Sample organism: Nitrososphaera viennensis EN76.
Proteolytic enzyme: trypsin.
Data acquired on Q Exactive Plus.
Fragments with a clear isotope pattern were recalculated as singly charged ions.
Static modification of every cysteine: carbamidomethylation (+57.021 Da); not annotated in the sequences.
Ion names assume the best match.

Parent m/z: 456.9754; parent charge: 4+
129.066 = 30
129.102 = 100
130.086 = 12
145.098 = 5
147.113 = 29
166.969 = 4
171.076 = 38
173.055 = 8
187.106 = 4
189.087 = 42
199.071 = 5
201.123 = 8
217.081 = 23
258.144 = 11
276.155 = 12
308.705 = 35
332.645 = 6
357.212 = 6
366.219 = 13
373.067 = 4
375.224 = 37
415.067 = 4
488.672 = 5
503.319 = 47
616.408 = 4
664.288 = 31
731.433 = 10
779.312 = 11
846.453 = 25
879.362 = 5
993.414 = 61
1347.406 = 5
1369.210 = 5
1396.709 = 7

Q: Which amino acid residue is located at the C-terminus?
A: Lysine, written K.

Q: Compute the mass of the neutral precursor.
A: First m/z − 1.00728, then × 4: 1823.872 Da.

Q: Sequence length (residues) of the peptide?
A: 16 residues in total.

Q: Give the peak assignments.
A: 129.102 -> y1-H2O; 130.086 -> y1-NH3; 147.113 -> y1; 173.055 -> internal DG; 189.087 -> a2; 199.071 -> b2-H2O; 217.081 -> b2; 258.144 -> y2-H2O; 276.155 -> y2; 308.705 -> y5++; 357.212 -> y3-H2O; 366.219 -> y6++; 375.224 -> y3; 503.319 -> y4; 616.408 -> y5; 731.433 -> y6; 846.453 -> y7

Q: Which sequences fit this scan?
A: TDGGFRMDVDDIKVEK
Estimated probability: 99%

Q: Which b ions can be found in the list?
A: b2.